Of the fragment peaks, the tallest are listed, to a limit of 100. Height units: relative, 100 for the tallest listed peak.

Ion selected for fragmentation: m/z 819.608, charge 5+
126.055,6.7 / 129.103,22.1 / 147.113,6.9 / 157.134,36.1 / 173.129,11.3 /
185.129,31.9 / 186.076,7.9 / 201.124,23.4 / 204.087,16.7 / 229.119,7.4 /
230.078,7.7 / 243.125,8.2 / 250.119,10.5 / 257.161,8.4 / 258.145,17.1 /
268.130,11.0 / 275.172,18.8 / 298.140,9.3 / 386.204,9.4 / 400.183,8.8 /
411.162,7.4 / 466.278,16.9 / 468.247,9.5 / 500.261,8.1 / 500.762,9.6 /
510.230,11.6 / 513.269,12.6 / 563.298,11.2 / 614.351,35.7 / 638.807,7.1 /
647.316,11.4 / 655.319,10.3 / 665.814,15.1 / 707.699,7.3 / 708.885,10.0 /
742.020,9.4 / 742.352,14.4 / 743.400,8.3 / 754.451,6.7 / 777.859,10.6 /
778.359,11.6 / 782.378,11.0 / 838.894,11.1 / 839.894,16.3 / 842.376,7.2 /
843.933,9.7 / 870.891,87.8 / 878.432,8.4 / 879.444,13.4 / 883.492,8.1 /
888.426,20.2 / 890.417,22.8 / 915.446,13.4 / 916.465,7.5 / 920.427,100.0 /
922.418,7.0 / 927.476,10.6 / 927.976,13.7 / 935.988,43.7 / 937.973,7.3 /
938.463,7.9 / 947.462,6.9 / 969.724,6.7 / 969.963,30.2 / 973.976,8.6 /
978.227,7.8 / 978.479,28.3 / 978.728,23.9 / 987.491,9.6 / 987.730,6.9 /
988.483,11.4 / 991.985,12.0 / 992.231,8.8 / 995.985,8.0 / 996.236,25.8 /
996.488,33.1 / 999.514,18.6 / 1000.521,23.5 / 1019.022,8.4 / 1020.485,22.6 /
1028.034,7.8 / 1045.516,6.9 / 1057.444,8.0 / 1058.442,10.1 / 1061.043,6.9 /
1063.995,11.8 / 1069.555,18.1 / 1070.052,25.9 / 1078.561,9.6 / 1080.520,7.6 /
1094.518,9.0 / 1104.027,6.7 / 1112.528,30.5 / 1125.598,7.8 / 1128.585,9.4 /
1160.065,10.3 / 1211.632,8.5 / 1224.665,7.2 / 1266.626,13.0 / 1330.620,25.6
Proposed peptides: {"IADNVKLEQNVNKFQEPSTVVGESHPM[Oxidation]DVEEPLEQK": "99%"}
Share of listed intensity explained: 61%; Neutral mass: 4093.004 Da; Residues whose order the peaks leave open: I1-A2, D3-V5, K6-L7, Q9-N10, N12-E16, S24-H25, P26-E30, P32-E34
Peaks accounted for: y1-18 129.103; y1 147.113; a2 157.134; internal TV-28 173.129; b2 185.129; internal TV 201.124; internal VE 229.119; internal DN 230.078; y2-18 257.161; y2-17 258.145; y2 275.172; y3-18 386.204; internal ADNV 400.183; internal GESH 411.162; internal PLEQ 468.247; b5 513.269; b10(2+) 563.298; y5 614.351; y11(2+) 665.814; y20(3+) 742.020; y20(3+)+i 742.352; y6 743.400; b7 754.451; y13(2+) 777.859; y13(2+)+i 778.359; y15-64(2+) 838.894; y14(2+) 842.376; y15(2+) 870.891; b8 883.492; y16-64(2+) 888.426; y16(2+) 920.427; b16-17(2+) 927.476; b16-17(2+)+i 927.976; b16(2+) 935.988; y17-64(2+) 937.973; y17-64(2+)+i 938.463; y17(2+) 969.963; y18-64(2+) 988.483; b18-18(2+) 1019.022; y18(2+) 1020.485; b18(2+) 1028.034; y19(2+) 1063.995; b19-18(2+) 1069.555; b19-17(2+) 1070.052; b19(2+) 1078.561; y20-64(2+) 1080.520; y20(2+) 1112.528; b10 1125.598; b11 1224.665; y11-64 1266.626; y11 1330.620

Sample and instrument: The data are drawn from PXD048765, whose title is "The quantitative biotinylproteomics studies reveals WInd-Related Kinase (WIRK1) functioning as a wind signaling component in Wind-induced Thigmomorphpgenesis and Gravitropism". Biological source: Arabidopsis thaliana. Conditions of this sample: material: aerial parts; treatment: wind 4 m/s for 5 min; genotype: MKK1-TurboID transgenic. Recorded on Orbitrap Fusion Lumos.